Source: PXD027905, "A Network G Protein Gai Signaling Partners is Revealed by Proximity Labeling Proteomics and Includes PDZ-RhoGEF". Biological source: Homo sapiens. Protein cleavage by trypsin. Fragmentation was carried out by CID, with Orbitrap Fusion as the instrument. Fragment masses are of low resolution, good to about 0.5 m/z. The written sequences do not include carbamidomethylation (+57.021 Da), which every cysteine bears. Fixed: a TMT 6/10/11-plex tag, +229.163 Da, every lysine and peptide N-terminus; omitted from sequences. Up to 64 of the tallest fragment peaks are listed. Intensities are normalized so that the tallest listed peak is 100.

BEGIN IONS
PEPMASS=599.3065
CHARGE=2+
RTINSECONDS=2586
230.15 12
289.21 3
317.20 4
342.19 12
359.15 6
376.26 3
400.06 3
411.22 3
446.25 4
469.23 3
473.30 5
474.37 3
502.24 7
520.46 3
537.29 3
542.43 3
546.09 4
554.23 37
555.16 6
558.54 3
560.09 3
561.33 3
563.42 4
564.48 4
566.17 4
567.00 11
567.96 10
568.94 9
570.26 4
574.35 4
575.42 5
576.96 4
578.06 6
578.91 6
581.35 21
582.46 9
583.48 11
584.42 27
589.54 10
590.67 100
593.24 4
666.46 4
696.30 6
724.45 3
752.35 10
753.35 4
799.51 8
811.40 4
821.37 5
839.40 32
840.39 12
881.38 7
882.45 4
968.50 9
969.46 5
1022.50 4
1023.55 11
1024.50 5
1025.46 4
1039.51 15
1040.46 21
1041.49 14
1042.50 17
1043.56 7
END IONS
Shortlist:
* SGQSYSPSR [0.99]
Monoisotopic mass: 1196.5989 Da
Precursor error: -0.3 ppm
Explained intensity: 40%
Backbone bonds with an ion: 5 of 8
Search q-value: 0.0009
From protein: ATPase WRNIP1 (WRNIP1, Q96S55)
Taxon: Homo sapiens
Order not shown by the fragments: G2-Q3, S4-Y5, P7-S8
Peak labels: 359.15 = y3; 446.25 = y4; 696.30 = y6; 881.38 = y8; 317.20 = b1; 502.24 = b3; 752.35 = b5; 839.40 = b6; 1023.55 = b8; 342.19 = y3-17; 821.37 = b6-18; 289.21 = a1; 561.33 = a4; 811.40 = a6; 590.67 = parent-18(2+); 753.35 = b5 isotope; 840.39 = b6 isotope; 882.45 = y8 isotope; 1024.50 = b8 isotope